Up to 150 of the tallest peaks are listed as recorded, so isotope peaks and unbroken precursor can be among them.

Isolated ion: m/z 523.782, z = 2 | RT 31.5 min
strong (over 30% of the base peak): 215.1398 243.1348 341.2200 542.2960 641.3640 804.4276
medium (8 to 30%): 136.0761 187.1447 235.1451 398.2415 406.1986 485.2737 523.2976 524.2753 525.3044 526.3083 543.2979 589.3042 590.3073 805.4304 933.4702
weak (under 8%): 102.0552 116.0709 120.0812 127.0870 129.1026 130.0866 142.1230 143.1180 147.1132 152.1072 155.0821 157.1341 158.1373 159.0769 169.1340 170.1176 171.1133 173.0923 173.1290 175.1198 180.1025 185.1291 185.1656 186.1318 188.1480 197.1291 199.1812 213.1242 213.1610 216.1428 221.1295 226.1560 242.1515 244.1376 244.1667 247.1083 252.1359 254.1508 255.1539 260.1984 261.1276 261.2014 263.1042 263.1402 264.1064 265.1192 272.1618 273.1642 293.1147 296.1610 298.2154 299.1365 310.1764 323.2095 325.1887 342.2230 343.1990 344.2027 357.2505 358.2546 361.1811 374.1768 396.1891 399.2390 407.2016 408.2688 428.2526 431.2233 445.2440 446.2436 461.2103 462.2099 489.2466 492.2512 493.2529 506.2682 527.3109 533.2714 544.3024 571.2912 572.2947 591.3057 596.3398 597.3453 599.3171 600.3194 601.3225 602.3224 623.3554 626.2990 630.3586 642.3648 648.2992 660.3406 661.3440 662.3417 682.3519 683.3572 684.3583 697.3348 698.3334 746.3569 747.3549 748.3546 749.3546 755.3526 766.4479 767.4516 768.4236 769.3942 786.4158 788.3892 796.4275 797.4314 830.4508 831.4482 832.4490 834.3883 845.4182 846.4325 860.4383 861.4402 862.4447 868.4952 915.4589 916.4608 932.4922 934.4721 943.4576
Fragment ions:
147.1132 → y1 +K
244.1667 → y2 +P
341.2200 → y3 +P
398.2415 → y4 +G
485.2737 → y5 +S
542.2960 → y6 +G
641.3640 → y7 +V
804.4276 → y8 +Y
933.4702 → y9 +E
243.1348 → b2 +LE
406.1986 → b3 +Y
129.1026 → y1-H2O
130.0866 → y1-NH3
226.1560 → y2-H2O
323.2095 → y3-H2O
263.1402 → y6-NH3 2+
623.3554 → y7-H2O
786.4158 → y8-H2O
915.4589 → y9-H2O
215.1398 → a2
127.0870 → internal-GP-CO
155.0821 → internal-GP
252.1359 → internal-GPP
265.1192 → internal-EY-CO
293.1147 → internal-EY
299.1365 → internal-GSGP
102.0552 → immonium E
136.0761 → immonium Y
216.1428 → a2 isotope
244.1376 → b2 isotope
342.2230 → y3 isotope
407.2016 → b3 isotope
543.2979 → y6 isotope
544.3024 → y6 2nd isotope
642.3648 → y7 isotope
805.4304 → y8 isotope
916.4608 → y9-H2O isotope
934.4721 → y9 isotope
Proposed sequence: LEYVGSGPPK (confidence 0.99)
PTMs: none; Chemical formula: C48H75N11O15; Matched intensity: 62%; Bond coverage: 9 of 9; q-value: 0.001; Precursor neutral mass: 1045.549 Da; Stretches of unproven order: none

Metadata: enzyme=trypsin. Acquisition instrument: Orbitrap Fusion Lumos.